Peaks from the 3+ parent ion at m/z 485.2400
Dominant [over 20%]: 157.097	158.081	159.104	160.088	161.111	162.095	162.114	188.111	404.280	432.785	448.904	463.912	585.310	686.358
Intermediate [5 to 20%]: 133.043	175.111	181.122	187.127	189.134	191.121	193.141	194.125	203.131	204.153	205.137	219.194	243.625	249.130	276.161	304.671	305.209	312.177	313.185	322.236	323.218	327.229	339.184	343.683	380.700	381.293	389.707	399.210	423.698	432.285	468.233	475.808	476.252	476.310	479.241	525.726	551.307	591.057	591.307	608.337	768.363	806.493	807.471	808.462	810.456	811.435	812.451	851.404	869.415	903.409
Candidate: [iTRAQ8plex]-VM[Oxidation]GC[Carbamidomethyl]TVSSHR (prob. 99%)
Chemical formula: C51[13C]7H100N19[15N]O19S2; Mass error: -9.5 ppm; Explained intensity: 24%; Source protein: Uncharacterized protein (PTTT1_LOCUS9026, A0A8J9S419); Taxon: Phaeodactylum tricornutum; Residues the ladder does not order: H9-R10
Labelled peaks: {"y2": 312.18, "y3": 399.21, "y4(2+)": 243.63, "y5": 585.31, "y6": 686.36, "y6(2+)": 343.68, "y7(2+)": 423.70, "y8": 903.41, "y9(2+)": 525.73, "b1": 404.28, "b3": 608.34, "b4": 768.36, "b5": 869.42, "y4-18": 468.23, "b5-18": 851.40, "precursor-64(3+)": 463.91, "precursor-18(3+)": 479.24, "imm. C(cam)": 133.04}

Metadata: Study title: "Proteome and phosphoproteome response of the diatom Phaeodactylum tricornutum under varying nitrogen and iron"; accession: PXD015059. The analysed material came from Phaeodactylum tricornutum. The sample: material: cells. Digest: trypsin. Acquisition instrument: LTQ Orbitrap Velos.